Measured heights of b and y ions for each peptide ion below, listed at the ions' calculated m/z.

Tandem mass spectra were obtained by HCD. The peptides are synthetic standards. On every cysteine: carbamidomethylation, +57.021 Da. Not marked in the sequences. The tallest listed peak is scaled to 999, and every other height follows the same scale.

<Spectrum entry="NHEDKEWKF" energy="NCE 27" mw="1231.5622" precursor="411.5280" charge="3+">
<productMz>166.0863 252.1091 294.1812 312.6404 369.2027 377.1617 381.1517 426.7162 470.2014 480.2605 491.2375 496.1786 534.2489 559.7669 609.3031 624.2736 737.3981 753.3162 852.4250 939.3955</productMz>
<abundance>999 752 338 31 251 203 289 233 87 393 280 457 280 354 278 101 24 89 22 71</abundance>
<ann>"y1" "b2" "y2" "b5(2+)" "y5(2+)" "b6(2+)" "b3" "y6(2+)" "b7(2+)" "y3" "y7(2+)" "b4" "b8(2+)" "y8(2+)" "y4" "b5" "y5" "b6" "y6" "b7"</ann>
</Spectrum>

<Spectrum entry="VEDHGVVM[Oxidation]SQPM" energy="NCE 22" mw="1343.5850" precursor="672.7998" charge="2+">
<productMz>150.0583 229.1183 247.1111 344.1452 375.1697 442.2025 462.2017 481.2041 485.7186 538.2256 549.7479 558.7443 598.2742 609.2371 637.2940 708.3055 736.3624 883.3978 970.4299 1098.4884 1116.4812</productMz>
<abundance>6 3 999 2 9 15 16 4 12 3 98 2 73 21 42 10 58 46 22 627 5</abundance>
<ann>"y1" "b2" "y2" "b3" "y3" "b8(2+)" "y4" "b4" "b9(2+)" "b5" "b10(2+)" "y10(2+)" "b11(2+)" "y5" "b6" "y6" "b7" "b8" "b9" "b10" "y10"</ann>
</Spectrum>

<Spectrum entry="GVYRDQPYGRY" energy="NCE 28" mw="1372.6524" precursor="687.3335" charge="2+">
<productMz>157.0972 182.0812 320.1605 338.1823 395.2037 408.7036 476.2616 518.7460 527.7569 558.2671 591.2885 596.7965 609.2885 655.3198 719.3471 783.3784 816.3999 898.4053 979.4632 1036.4846 1054.5065</productMz>
<abundance>42 64 29 18 62 32 99 17 20 29 999 531 69 369 364 792 31 207 147 89 21</abundance>
<ann>"b2" "y1" "b3" "y2" "y3" "b7(2+)" "b4" "b9(2+)" "y8(2+)" "y4" "b5" "b10(2+)" "y9(2+)" "y5" "b6" "y6" "b7" "y7" "b8" "b9" "y8"</ann>
</Spectrum>

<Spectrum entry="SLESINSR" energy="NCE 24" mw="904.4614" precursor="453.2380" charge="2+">
<productMz>175.1190 201.1234 245.1426 262.1510 288.6586 330.1660 353.1799 376.1939 409.7220 417.1980 489.2780 530.2820 576.3100 705.3526 818.4366</productMz>
<abundance>15 455 10 37 2 64 17 131 25 19 90 2 481 999 5</abundance>
<ann>"y1" "b2" "y4(2+)" "y2" "y5(2+)" "b3" "y6(2+)" "y3" "y7(2+)" "b4" "y4" "b5" "y5" "y6" "y7"</ann>
</Spectrum>

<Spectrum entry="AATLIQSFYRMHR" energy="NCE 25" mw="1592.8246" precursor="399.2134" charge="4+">
<productMz>143.0815 175.1190 244.1292 300.1634 303.8219 312.1779 332.8326 357.2133 375.5188 381.6950 413.2135 443.2184 450.9082 455.2292 470.2973 498.7452 562.7745 619.3166 675.8586 726.3824</productMz>
<abundance>87 110 148 13 14 7 14 136 7 112 20 12 13 169 59 999 690 501 96 5</abundance>
<ann>"b2" "y1" "b3" "y4(2+)" "y6(3+)" "y2" "y7(3+)" "b4" "y8(3+)" "y5(2+)" "y9(3+)" "y3" "y10(3+)" "y6(2+)" "b5" "y7(2+)" "y8(2+)" "y9(2+)" "y10(2+)" "y11(2+)"</ann>
</Spectrum>

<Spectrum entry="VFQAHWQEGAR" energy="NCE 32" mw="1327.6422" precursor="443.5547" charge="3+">
<productMz>175.1190 246.1561 247.1441 303.1775 373.6826 432.2201 442.2121 477.7307 541.7599 542.2540 560.2787 615.2941 746.3580 883.4169 954.4540</productMz>
<abundance>383 18 83 242 13 220 673 245 122 135 495 462 999 380 295</abundance>
<ann>"y1" "y2" "b2" "y3" "y6(2+)" "y4" "y7(2+)" "y8(2+)" "y9(2+)" "b9(2+)" "y5" "y10(2+)" "y6" "y7" "y8"</ann>
</Spectrum>

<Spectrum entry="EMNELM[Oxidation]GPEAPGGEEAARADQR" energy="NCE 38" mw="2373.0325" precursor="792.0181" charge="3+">
<productMz>175.1190 261.0904 303.1775 375.1333 394.2121 418.2045 458.7334 489.2416 504.1759 551.7654 580.2762 628.8026 664.3211 716.3798 728.8424 777.3688 787.4169 805.8795 879.3972 916.4595 935.9392 1000.4605 1102.5236 1159.5450 1256.5978 1327.6349</productMz>
<abundance>95 49 999 69 16 13 25 27 49 7 16 215 150 5 23 112 19 260 54 12 14 7 10 6 33 8</abundance>
<ann>"y1" "b2" "y2" "b3" "y7(2+)" "y3" "y8(2+)" "y4" "b4" "y10(2+)" "y11(2+)" "y12(2+)" "y13(2+)" "y6" "y14(2+)" "y15(2+)" "y7" "y16(2+)" "y17(2+)" "y8" "y18(2+)" "y19(2+)" "y10" "y11" "y12" "y13"</ann>
</Spectrum>

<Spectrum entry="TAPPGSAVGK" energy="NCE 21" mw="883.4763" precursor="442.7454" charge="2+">
<productMz>147.1128 173.0921 204.1343 270.1448 303.2027 308.1767 356.7030 374.2398 392.2216 518.2933 615.3461 681.3566 712.3988</productMz>
<abundance>1 56 2 6 1 9 999 1 5 3 41 1 106</abundance>
<ann>"y1" "b2" "y2" "b3" "y3" "y7(2+)" "y8(2+)" "y4" "y9(2+)" "y6" "y7" "b8" "y8"</ann>
</Spectrum>

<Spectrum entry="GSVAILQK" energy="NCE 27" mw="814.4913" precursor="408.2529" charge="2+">
<productMz>145.0608 147.1128 244.1292 275.1714 315.1663 336.2262 388.2554 428.2504 501.3395 572.3766 671.4450</productMz>
<abundance>122 85 121 144 80 64 260 24 356 999 271</abundance>
<ann>"b2" "y1" "b3" "y2" "b4" "y6(2+)" "y3" "b5" "y4" "y5" "y6"</ann>
</Spectrum>

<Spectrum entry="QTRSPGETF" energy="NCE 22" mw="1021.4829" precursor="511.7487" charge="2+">
<productMz>166.0863 230.1135 267.1339 378.6854 386.2146 429.2092 473.2467 550.2507 627.3209 637.2828 756.3635 793.3839 857.4112 894.4316</productMz>
<abundance>761 61 999 97 35 948 114 114 75 31 950 106 561 52</abundance>
<ann>"y1" "b2" "y2" "b7(2+)" "b3" "b8(2+)" "b4" "y5" "b6" "y6" "b7" "y7" "b8" "y8"</ann>
</Spectrum>

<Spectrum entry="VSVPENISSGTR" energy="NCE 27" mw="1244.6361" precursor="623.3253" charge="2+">
<productMz>175.1190 187.1077 276.1666 286.1761 333.1881 383.2289 420.2201 432.2145 480.7409 507.2521 512.2715 530.2751 573.7911 620.3362 626.3144 734.3792 739.3985 826.4305 863.4218 960.4745 1059.5430 1146.5750</productMz>
<abundance>5 62 2 11 11 2 23 1 999 90 3 172 2 25 1 69 4 1 39 589 19 15</abundance>
<ann>"y1" "b2" "y2" "b3" "y3" "b4" "y4" "y8(2+)" "y9(2+)" "y5" "b5" "y10(2+)" "y11(2+)" "y6" "b6" "y7" "b7" "b8" "y8" "y9" "y10" "y11"</ann>
</Spectrum>

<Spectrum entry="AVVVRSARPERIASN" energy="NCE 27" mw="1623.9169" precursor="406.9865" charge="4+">
<productMz>133.0608 171.1128 220.0928 270.1812 393.7089 419.5655 445.6053 452.5883 469.2844 485.6111 498.2951 507.2780 518.6339 550.7940 611.3624 628.8445 703.4230 786.4105</productMz>
<abundance>9 31 3 1 1 3 1 53 2 999 5 3 319 8 1 1 2 7</abundance>
<ann>"y1" "b2" "y2" "b3" "y7(2+)" "y11(3+)" "b12(3+)" "y12(3+)" "b13(3+)" "y13(3+)" "b14(3+)" "y9(2+)" "y14(3+)" "y10(2+)" "b11(2+)" "y11(2+)" "b13(2+)" "y7"</ann>
</Spectrum>

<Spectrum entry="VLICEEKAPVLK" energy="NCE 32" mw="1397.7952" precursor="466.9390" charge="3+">
<productMz>147.1128 213.1598 228.6627 260.1969 326.2438 328.2287 359.2653 456.3181 457.2713 520.7759 527.3552 537.2866 593.8287 650.3707 655.4501 784.4927 913.5353 943.4918 1040.5444 1073.5659</productMz>
<abundance>276 230 5 223 5 6 18 263 8 14 166 999 889 399 105 164 291 5 92 263</abundance>
<ann>"y1" "b2" "y4(2+)" "y2" "b3" "y6(2+)" "y3" "y4" "y8(2+)" "b9(2+)" "y5" "y9(2+)" "y10(2+)" "y11(2+)" "y6" "y7" "y8" "b8" "b9" "y9"</ann>
</Spectrum>

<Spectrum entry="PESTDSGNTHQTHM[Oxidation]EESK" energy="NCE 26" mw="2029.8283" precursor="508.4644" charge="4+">
<productMz>227.1026 234.1448 415.1823 415.1839 472.2054 501.2161 530.2093 539.5583 571.7484 573.2409 599.9042 602.2516 622.2722 628.9149 639.2654 645.2658 679.2937 696.7924 707.8044 751.3204 808.8339</productMz>
<abundance>510 595 121 121 91 623 278 109 295 161 736 999 198 159 625 93 99 86 234 222 294</abundance>
<ann>"b2" "y2" "b4" "y10(3+)" "y12(3+)" "y13(3+)" "b5" "y14(3+)" "y9(2+)" "y15(3+)" "b16(3+)" "y16(3+)" "y10(2+)" "b17(3+)" "y5" "y17(3+)" "y11(2+)" "b13(2+)" "y12(2+)" "y13(2+)" "y14(2+)"</ann>
</Spectrum>